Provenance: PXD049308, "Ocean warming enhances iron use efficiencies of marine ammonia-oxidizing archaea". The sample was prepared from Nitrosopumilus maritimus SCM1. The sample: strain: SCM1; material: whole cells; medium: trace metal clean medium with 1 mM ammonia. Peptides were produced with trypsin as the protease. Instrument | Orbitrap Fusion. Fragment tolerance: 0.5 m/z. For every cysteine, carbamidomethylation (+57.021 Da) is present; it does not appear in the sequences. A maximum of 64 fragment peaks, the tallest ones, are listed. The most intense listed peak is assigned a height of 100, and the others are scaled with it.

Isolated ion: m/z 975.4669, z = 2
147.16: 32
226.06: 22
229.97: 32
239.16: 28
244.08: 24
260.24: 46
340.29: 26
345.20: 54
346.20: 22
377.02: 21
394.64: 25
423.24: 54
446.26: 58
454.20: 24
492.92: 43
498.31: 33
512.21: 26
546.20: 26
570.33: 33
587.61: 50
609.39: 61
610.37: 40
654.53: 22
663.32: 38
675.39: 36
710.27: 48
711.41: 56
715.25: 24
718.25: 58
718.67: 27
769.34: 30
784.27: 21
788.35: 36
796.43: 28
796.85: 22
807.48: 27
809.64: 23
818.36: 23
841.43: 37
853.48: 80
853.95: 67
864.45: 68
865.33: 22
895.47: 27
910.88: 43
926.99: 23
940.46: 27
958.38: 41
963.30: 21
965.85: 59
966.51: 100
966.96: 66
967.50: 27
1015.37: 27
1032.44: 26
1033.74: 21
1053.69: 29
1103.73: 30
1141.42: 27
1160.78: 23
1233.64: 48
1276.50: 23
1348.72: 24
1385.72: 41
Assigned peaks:
147.16 → y(1)
260.24 → y(2)
423.24 → y(3)
796.43 → y(14)(2+)
807.48 → y(7)
853.48 → y(15)(2+)
864.45 → y(8)
865.33 → y(8) isotope
910.88 → y(16)(2+)
940.46 → b(8)-18
958.38 → b(8)
966.51 → prec-18(2+)
1233.64 → y(11)
1348.72 → y(12)
Best hit: EDNKDDIQQGGNNVYLK [confident]
Modified residues: none
Chemical formula: C81H128N24O32
Cleavages seen: 11 of 16
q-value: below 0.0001
From protein: Na+/Ca+ antiporter, CaCA family (Nmar_0590, A9A357)
Taxon: Nitrosopumilus maritimus
Neutral mass: 1948.919 Da
Residues the ladder does not order: K4-D5, I7-Q8, G11-V14